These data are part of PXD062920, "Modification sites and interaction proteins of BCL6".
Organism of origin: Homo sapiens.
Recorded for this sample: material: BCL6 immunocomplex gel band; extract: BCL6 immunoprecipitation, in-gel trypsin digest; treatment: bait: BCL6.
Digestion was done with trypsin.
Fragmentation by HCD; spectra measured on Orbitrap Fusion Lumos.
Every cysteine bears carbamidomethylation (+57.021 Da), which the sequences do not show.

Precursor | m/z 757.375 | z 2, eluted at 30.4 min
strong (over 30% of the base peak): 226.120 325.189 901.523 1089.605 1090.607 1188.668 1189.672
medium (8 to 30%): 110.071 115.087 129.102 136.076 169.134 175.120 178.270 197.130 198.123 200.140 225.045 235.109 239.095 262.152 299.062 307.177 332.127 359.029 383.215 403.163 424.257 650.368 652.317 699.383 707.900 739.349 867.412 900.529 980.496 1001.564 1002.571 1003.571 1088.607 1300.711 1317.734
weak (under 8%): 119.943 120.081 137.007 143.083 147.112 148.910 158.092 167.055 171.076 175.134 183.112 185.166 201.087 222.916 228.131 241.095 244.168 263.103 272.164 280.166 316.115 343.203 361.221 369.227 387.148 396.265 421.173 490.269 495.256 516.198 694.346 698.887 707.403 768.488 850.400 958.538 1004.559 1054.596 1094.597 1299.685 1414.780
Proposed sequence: DFSALLQSPGDAHR
Match probability: 0.99
Calculated mass: 1512.7321 Da
Share of listed intensity explained: 16%
From protein: Protein KHNYN (KHNYN, O15037)
Fragment ions: 175.12 (y_1) | 383.22 (y_3) | 652.32 (y_6) | 739.35 (y_7) | 867.41 (y_8) | 980.50 (y_9) | 263.10 (b_2) | 421.17 (b_4) | 158.09 (y_1-NH3) | 332.13 (b_3-H2O) | 403.16 (b_4-H2O) | 235.11 (a_2) | 110.07 (imm(H)) | 120.08 (imm(F))
Further peaks fit a co-eluting peptide: VPQVSTPTLVEVSR/2 at m/z 756.43, with 197.13 (b_2) | 262.15 (y_2) | 325.19 (b_3) | 361.22 (y_3) | 424.26 (b_4) | 1001.56 (y_9)